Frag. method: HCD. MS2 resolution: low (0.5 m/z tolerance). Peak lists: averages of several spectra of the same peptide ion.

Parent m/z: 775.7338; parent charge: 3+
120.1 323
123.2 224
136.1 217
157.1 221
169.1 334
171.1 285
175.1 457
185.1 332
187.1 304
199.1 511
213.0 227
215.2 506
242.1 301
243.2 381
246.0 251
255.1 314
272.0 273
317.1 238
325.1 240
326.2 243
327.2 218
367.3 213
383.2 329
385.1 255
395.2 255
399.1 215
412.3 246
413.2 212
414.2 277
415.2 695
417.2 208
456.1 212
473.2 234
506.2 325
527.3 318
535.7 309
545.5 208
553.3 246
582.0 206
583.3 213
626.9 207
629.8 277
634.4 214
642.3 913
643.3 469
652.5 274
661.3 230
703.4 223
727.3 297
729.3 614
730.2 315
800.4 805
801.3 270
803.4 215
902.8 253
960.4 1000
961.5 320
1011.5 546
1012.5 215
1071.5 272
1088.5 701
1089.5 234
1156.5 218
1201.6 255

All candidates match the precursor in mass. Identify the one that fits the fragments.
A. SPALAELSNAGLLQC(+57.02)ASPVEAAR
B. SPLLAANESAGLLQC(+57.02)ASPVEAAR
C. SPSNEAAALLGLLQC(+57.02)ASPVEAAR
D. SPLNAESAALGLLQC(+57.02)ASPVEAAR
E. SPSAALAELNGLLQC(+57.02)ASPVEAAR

E.

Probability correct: 99%
Fragment annotation: 157.1 y1-H2O or a2 | 175.1 y1 | 185.1 b2 | 246.0 y2 | 272.0 b3 | 317.1 y3 | 325.1 b4-H2O | 414.2 b5 | 506.2 b11++ | 527.3 b6 | 642.3 y6 | 643.3 y6 iso1 | 727.3 b8 | 729.3 y7 | 730.2 y7 iso1 | 800.4 y8 | 801.3 y8 iso1 | 960.4 y9 | 961.5 y9 iso1 | 1011.5 b11 | 1012.5 b11 iso1 | 1071.5 y10-NH3 or y21++ | 1088.5 y10 | 1089.5 y10 iso1 | 1201.6 y11